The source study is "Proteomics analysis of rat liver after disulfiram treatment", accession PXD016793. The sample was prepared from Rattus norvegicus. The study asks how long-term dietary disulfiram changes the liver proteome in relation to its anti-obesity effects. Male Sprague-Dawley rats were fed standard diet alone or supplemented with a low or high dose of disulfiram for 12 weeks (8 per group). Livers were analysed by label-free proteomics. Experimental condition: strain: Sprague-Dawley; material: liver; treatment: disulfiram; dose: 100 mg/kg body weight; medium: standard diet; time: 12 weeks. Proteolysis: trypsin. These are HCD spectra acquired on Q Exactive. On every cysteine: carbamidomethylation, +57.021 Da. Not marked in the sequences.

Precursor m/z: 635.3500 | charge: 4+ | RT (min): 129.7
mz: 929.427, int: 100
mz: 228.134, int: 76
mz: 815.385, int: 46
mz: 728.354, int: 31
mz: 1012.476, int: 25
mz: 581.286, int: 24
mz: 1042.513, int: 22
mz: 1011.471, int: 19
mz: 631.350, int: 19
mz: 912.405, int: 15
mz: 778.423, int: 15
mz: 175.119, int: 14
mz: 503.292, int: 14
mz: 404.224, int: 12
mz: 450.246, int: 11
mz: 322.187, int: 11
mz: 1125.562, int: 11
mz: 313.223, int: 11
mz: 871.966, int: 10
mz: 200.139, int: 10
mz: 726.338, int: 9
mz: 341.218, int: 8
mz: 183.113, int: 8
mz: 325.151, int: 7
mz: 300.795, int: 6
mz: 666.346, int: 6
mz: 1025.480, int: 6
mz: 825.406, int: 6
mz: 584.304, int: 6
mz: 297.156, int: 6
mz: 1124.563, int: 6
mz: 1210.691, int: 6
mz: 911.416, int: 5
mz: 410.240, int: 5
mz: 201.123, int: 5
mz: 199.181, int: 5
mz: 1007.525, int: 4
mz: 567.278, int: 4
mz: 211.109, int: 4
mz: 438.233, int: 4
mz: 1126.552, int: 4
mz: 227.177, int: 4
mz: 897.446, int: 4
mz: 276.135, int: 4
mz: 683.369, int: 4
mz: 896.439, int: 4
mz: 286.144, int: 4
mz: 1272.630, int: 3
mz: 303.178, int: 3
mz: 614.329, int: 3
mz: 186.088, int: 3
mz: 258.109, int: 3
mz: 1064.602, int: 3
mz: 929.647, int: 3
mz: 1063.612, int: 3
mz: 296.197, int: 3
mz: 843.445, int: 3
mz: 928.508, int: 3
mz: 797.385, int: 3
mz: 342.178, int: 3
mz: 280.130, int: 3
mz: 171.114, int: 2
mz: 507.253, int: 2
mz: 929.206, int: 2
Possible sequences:
1) LNAGEVVIGDGGFVFALEKRGYVK [fairly confident]
Formula: C117H184N30O33
Monoisotopic mass: 2537.3642 Da
Bonds covered: 7 of 23
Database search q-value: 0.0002
Order taken from the database: L1-N2, A3-V6, D10-V14, A16-K24
Fragment assignments: 228.134 -> b2 | 871.966 -> y16^2 | 200.139 -> a2 | 666.346 -> b7-NH3 | 584.304 -> b6 | 1210.691 -> y10 | 1007.525 -> b11-H2O | 567.278 -> b6-NH3 | 211.109 -> b2-NH3 | 683.369 -> b7 | 303.178 -> y5-NH3^2 | 258.109 -> AGE internal | 1063.612 -> y9 | 843.445 -> y15^2 | 928.508 -> y17^2
Further peaks fit a co-eluting peptide: GGLLNSFMQFR (2+, m/z 635.32): 175.119 -> y1 | 322.187 -> y2 | 341.218 -> b4 | 450.246 -> y3 | 581.286 -> y4 | 728.354 -> y5 | 815.385 -> y6 | 929.427 -> y7 | 1042.513 -> y8